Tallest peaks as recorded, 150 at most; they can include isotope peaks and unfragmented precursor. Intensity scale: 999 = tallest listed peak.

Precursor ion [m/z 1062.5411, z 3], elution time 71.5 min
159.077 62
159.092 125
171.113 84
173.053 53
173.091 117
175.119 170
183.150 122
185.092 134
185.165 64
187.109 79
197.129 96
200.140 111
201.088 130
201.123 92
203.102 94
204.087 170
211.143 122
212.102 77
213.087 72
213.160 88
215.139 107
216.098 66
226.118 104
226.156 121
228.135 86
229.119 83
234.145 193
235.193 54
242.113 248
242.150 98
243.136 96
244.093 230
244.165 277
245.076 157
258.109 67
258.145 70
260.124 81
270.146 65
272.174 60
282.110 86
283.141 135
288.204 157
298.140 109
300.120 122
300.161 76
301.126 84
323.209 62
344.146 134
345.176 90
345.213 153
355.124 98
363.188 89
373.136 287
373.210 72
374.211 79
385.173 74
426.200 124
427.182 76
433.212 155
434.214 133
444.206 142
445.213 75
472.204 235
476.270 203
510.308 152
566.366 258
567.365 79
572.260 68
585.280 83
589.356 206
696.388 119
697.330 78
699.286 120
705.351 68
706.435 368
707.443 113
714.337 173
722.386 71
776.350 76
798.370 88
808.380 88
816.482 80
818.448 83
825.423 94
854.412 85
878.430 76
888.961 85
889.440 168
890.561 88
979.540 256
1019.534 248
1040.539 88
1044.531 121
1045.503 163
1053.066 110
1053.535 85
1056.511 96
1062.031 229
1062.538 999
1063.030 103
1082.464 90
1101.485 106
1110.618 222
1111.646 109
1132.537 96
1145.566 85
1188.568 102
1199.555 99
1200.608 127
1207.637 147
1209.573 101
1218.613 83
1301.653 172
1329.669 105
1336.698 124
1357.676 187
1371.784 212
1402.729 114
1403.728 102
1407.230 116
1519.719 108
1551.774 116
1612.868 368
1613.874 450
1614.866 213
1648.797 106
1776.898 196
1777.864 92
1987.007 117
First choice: AGDEVLEWNGKPLPGATNEEVYNIILESK
Certainty: 99%
Could also be: n/a
PTMs: none
Mass error: +2.7 ppm
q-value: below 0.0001
Residues the ladder does not order: A1-D3, W8-K11, P12-L13, P14-A16, T17-N18, E20-V21, N23-I24, S28-K29
Peaks accounted for: 159.092 [Imm-W] | 173.091 [y3-H2O++] | 216.098 [a3] | 226.118 [internal-PGA] | 234.145 [y2] | 244.093 [b3] | 344.146 [internal-DEV] | 345.176 [y3-H2O] | 355.124 [b4-H2O] | 363.188 [y3] | 373.136 [b4] | 444.206 [a5] | 445.213 [a5 13C] | 472.204 [b5] | 476.270 [y4] | 585.280 [b6] | 589.356 [y5] | 705.351 [b13++] | 714.337 [b7] | 816.482 [y7] | 888.961 [y16++] | 979.540 [y8] | 1045.503 [b20-H2O++] | 1062.538 [p+++] | 1199.555 [b11] | 1207.637 [y10] | 1336.698 [y11] | 1407.230 [y25++] | 1551.774 [y13] | 1776.898 [y16] | 1987.007 [y18]

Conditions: Taxon: Zalophus californianus. Post-mortem CSF (100 µg protein) lysed in SDS/TEAB, reduced with DTT, alkylated with chloroacetamide, S-Trap trypsin digestion, C18 cleanup; nano-LC C18 65 min gradient on Orbitrap Fusion Lumos, positive mode, DDA with HCD. Sample details: material: cerebrospinal fluid; setting: stranded animals in rehabilitation, collected post-mortem. Proteolytic enzyme: trypsin. What were the spectra measured on? Orbitrap Fusion Lumos.